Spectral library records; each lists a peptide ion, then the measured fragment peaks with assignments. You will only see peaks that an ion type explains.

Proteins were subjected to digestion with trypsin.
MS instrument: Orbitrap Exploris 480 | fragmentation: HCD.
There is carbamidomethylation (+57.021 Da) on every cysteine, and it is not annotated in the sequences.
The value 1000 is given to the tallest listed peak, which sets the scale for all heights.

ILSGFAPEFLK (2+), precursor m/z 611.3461
pic 120.08 intensité 155 [immonium F]
pic 129.10 intensité 40 [y(1)-H2O]
pic 130.09 intensité 29 [y(1)-NH3]
pic 145.06 intensité 15 [int(SG)]
pic 147.11 intensité 61 [y(1)]
pic 173.13 intensité 32 [int(LS-CO)]
pic 177.10 intensité 15 [int(GF-CO)]
pic 199.11 intensité 11 [int(PE-CO)]
pic 199.18 intensité 949 [a(2)]
pic 201.12 intensité 53 [int(LS)]
pic 205.10 intensité 13 [int(GF)]
pic 219.11 intensité 14 [int(FA)]
pic 227.10 intensité 101 [int(PE)]
pic 227.18 intensité 316 [b(2)]
pic 240.13 intensité 17 [int(LSG-H2O)]
pic 258.14 intensité 11 [int(LSG)]
pic 260.20 intensité 42 [y(2)]
pic 274.12 intensité 23 [int(SGF-H2O)]
pic 292.13 intensité 104 [int(SGF)]
pic 298.14 intensité 24 [int(APE)]
pic 314.21 intensité 35 [b(3)]
pic 363.17 intensité 62 [int(SGFA)]
pic 374.17 intensité 172 [int(PEF)]
pic 405.21 intensité 18 [int(LSGF)]
pic 407.26 intensité 125 [y(3)]
pic 445.21 intensité 31 [int(FAPE)]
pic 487.25 intensité 89 [int(PEFL)]
pic 536.31 intensité 21 [y(4)]
pic 545.80 intensité 21 [y(10)-H2O^2]
pic 615.35 intensité 28 [y(5)-H2O]
pic 633.36 intensité 643 [y(5)]
pic 686.39 intensité 13 [b(7)]
pic 704.40 intensité 240 [y(6)]
pic 851.46 intensité 102 [y(7)]
pic 908.49 intensité 214 [y(8)]
pic 977.51 intensité 36 [y(9)-H2O]
pic 995.52 intensité 1000 [y(9)]
pic 1090.59 intensité 21 [y(10)-H2O]
pic 1108.60 intensité 136 [y(10)]
Confidence in the match: 99%

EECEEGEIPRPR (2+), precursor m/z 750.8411
pic 112.09 intensité 55 [immonium R-NH3]
pic 133.04 intensité 143 [immonium C(cam)]
pic 175.12 intensité 107 [y(1)]
pic 231.10 intensité 67 [a(2)]
pic 241.08 intensité 58 [b(2)-H2O]
pic 254.16 intensité 45 [y(2)-H2O]
pic 259.09 intensité 92 [b(2)]
pic 272.17 intensité 184 [y(2)]
pic 290.08 intensité 101 [int(EC)]
pic 401.11 intensité 128 [b(3)-H2O]
pic 412.74 intensité 245 [y(7)^2]
pic 419.12 intensité 124 [b(3)]
pic 477.26 intensité 148 [y(8)^2]
pic 508.30 intensité 278 [y(4)-NH3]
pic 525.32 intensité 241 [y(4)]
pic 530.16 intensité 55 [b(4)-H2O]
pic 541.78 intensité 54 [y(9)^2]
pic 548.16 intensité 44 [b(4)]
pic 613.28 intensité 34 [y(10)-NH3^2]
pic 621.38 intensité 101 [y(5)-NH3]
pic 621.80 intensité 402 [y(10)^2]
pic 638.41 intensité 142 [y(5)]
pic 659.19 intensité 42 [b(5)-H2O]
pic 677.21 intensité 41 [b(5)]
pic 686.32 intensité 224 [y(11)^2]
pic 716.22 intensité 48 [b(6)-H2O]
pic 741.83 intensité 1000 [precursor-H2O^2]
pic 807.45 intensité 153 [y(7)-NH3]
pic 824.47 intensité 165 [y(7)]
pic 863.27 intensité 57 [b(7)]
pic 936.49 intensité 94 [y(8)-NH3]
pic 953.51 intensité 72 [y(8)]
pic 1065.53 intensité 55 [y(9)-NH3]
pic 1082.56 intensité 57 [y(9)]
pic 1225.56 intensité 48 [y(10)-NH3]
pic 1229.51 intensité 67 [b(10)]
pic 1242.59 intensité 32 [y(10)]
pic 1326.56 intensité 41 [b(11)]
Confidence in the match: 99%

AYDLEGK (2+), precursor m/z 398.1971
pic 129.10 intensité 117 [y(1)-H2O]
pic 130.09 intensité 33 [y(1)-NH3]
pic 136.08 intensité 1000 [immonium Y]
pic 147.11 intensité 61 [y(1)]
pic 186.12 intensité 54 [y(2)-H2O]
pic 187.11 intensité 15 [y(2)-NH3]
pic 201.12 intensité 137 [int(DL-CO)]
pic 204.13 intensité 358 [y(2)]
pic 207.11 intensité 685 [a(2)]
pic 229.12 intensité 102 [int(DL)]
pic 235.11 intensité 75 [b(2)]
pic 243.13 intensité 15 [int(LE)]
pic 251.10 intensité 22 [int(YD-CO)]
pic 279.10 intensité 59 [int(YD)]
pic 315.17 intensité 171 [y(3)-H2O]
pic 333.18 intensité 146 [y(3)]
pic 350.13 intensité 33 [b(3)]
pic 358.16 intensité 19 [int(DLE)]
pic 362.68 intensité 16 [y(6)^2]
pic 392.18 intensité 18 [int(YDL)]
pic 428.25 intensité 11 [y(4)-H2O]
pic 446.26 intensité 147 [y(4)]
pic 543.28 intensité 23 [y(5)-H2O]
pic 544.26 intensité 16 [y(5)-NH3]
pic 561.29 intensité 489 [y(5)]
pic 706.34 intensité 11 [y(6)-H2O]
pic 724.35 intensité 139 [y(6)]
Confidence in the match: 99%